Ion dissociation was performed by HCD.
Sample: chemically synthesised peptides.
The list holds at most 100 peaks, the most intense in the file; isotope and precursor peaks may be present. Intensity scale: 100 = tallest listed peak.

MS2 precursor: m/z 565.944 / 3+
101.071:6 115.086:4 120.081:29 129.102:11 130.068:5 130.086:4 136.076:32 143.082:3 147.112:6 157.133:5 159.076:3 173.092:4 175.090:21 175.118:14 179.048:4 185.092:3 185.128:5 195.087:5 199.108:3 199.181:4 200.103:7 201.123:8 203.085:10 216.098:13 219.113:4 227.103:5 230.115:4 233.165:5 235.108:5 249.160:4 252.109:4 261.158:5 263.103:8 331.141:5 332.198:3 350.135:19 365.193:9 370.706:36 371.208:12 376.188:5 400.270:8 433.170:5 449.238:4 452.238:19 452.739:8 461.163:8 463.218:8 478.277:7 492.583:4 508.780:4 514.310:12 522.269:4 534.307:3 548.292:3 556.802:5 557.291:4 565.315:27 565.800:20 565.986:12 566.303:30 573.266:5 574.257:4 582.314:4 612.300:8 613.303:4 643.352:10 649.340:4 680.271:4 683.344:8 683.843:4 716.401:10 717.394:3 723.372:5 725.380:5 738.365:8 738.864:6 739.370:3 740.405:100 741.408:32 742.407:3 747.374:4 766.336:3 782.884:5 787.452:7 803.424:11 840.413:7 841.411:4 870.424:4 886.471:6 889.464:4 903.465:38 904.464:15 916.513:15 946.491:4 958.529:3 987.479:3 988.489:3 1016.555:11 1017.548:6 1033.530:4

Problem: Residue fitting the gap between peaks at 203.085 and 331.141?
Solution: They sit 128.056 apart, and that matches glutamine (Q) (residue mass 128.059).

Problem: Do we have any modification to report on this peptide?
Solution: No modification to report.

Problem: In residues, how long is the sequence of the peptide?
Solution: 14 residues long.

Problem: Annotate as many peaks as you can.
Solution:
m/z 740.405: y6+
m/z 903.465: y7+
m/z 370.706: y6++
m/z 136.076: immonium Y
m/z 741.408: y6+ isotope
m/z 120.081: immonium F
m/z 175.090: a2+
m/z 452.238: y7++
m/z 350.135: int. SDF
m/z 904.464: y7+ isotope
m/z 175.118: y1+
m/z 216.098: int. QS
m/z 371.208: y6++ isotope
m/z 514.310: y4+
m/z 1016.555: y8+
m/z 203.085: b2+
m/z 643.352: y5+
m/z 263.103: int. DF
m/z 400.270: y3+
m/z 463.218: int. SDFL
m/z 683.344: y11++
m/z 452.739: y7++ isotope
m/z 738.365: y12-H2O++
m/z 200.103: int. AQ
m/z 101.071: immonium Q
m/z 738.864: y12-H2O++ isotope
m/z 235.108: int. DF-CO
m/z 782.884: y13++
m/z 261.158: int. FL
m/z 723.372: y6-NH3+
m/z 233.165: int. FL-CO
m/z 227.103: int. PE
m/z 376.188: int. DFL
m/z 331.141: b3+
m/z 508.780: y8++
m/z 680.271: b6+
m/z 683.843: y11++ isotope
m/z 582.314: y9++
m/z 747.374: y12++
m/z 739.370: y12-H2O++ 2nd isotope
m/z 742.407: y6+ 2nd isotope
m/z 199.108: int. PE-CO

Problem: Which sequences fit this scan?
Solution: MAQSDFLYPENPKR
Confidence: confident
Next best: none found

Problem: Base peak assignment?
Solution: m/z 740.405, ion y6+, the last 6 residues (PENPKR), charge 1+.

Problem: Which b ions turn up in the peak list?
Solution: b2, b3 and b6.

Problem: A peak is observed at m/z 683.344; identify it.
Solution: m/z 683.344 = y11++; the last 11 residues (SDFLYPENPKR), charge 2+.